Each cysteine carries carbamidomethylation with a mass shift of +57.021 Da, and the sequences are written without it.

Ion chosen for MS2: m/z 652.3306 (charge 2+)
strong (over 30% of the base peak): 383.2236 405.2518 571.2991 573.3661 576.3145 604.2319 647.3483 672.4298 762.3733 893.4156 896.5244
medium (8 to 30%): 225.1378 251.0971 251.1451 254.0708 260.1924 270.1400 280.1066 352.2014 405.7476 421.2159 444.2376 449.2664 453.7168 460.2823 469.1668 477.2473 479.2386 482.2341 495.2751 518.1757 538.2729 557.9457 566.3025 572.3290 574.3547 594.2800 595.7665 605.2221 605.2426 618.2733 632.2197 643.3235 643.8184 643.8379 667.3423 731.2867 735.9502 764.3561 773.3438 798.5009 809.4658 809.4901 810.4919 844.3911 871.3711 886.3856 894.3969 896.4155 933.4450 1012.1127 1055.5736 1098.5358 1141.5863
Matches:
#1 YDESHVITALR: near certain, 98%
Formula: C57H90N16O19
Theoretical neutral mass: 1302.6568 Da
Precursor mass error: -7.8 ppm
Matched intensity: 29%
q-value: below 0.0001
Termini: one end was not made by the enzyme
Order not fixed by the main ion series: Y1-E3, T8-R11
Labelled peaks: 251.0971 is a2, 405.2518 is y7²⁺, 460.2823 is y4, 573.3661 is y5, 604.2319 is a5, 632.2197 is b5, 643.3235 is precursor-H2O²⁺, 643.8184 is precursor-NH3²⁺, 672.4298 is y6, 731.2867 is b6, 809.4901 is y7, 844.3911 is b7, 896.5244 is y8

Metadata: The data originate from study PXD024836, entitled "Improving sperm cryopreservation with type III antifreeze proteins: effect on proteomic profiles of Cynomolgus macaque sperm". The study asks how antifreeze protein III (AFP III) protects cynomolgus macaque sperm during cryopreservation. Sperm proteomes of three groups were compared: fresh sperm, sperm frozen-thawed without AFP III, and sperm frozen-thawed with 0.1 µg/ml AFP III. Recorded for this sample: organism: Macaca fascicularis; material: sperm. The proteins had been digested by trypsin. Instrument used: timsTOF Pro.